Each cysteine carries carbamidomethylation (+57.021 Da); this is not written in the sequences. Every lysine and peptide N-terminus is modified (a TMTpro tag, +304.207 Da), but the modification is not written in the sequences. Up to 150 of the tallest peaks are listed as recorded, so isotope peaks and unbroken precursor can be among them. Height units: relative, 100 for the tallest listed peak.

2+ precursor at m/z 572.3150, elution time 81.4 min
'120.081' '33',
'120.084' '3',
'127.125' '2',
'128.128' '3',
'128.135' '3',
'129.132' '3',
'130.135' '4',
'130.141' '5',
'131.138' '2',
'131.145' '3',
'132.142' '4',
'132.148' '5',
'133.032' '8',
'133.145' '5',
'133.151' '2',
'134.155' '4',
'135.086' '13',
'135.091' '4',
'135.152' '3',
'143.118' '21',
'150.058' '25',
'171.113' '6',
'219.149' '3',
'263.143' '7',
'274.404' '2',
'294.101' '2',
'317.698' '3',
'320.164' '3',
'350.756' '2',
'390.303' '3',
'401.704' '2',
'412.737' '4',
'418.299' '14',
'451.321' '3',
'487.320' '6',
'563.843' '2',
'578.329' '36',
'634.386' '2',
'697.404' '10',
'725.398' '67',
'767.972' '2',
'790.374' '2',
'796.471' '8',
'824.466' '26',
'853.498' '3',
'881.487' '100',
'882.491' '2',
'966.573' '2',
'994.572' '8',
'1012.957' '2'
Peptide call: LCFVGLM - 99%
PTMs: only the fixed ones
Chemical formula: C46[13C]7H87N9[15N]2O12S2
Calculated monoisotopic mass: 1142.6153 Da
Cleavages seen: 6 of 6
Peak identities: 150.06 is y1; 263.14 is y2; 320.16 is y3; 418.30 is b1; 578.33 is b2; 725.40 is b3; 824.47 is b4; 881.49 is b5; 994.57 is b6; 390.30 is a1; 697.40 is a3; 796.47 is a4; 853.50 is a5; 966.57 is a6; 143.12 is internal GL-CO; 171.11 is internal GL; 120.08 is imm F; 127.13 is tag reporter; 128.13 is tag reporter; 128.14 is tag reporter; 129.13 is tag reporter; 130.14 is tag reporter; 130.14 is tag reporter; 131.14 is tag reporter; 131.15 is tag reporter; 132.14 is tag reporter; 132.15 is tag reporter; 133.15 is tag reporter; 133.15 is tag reporter; 134.16 is tag reporter; 135.15 is tag reporter; 882.49 is b5 M+1

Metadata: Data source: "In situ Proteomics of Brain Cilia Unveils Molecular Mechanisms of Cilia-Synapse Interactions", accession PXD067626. The sample under study is from Mus musculus. Sample details: extract: streptavidin-enriched biotinylated proteins; fraction: fraction 10. Protein digestion was performed with trypsin. Fragmentation | HCD.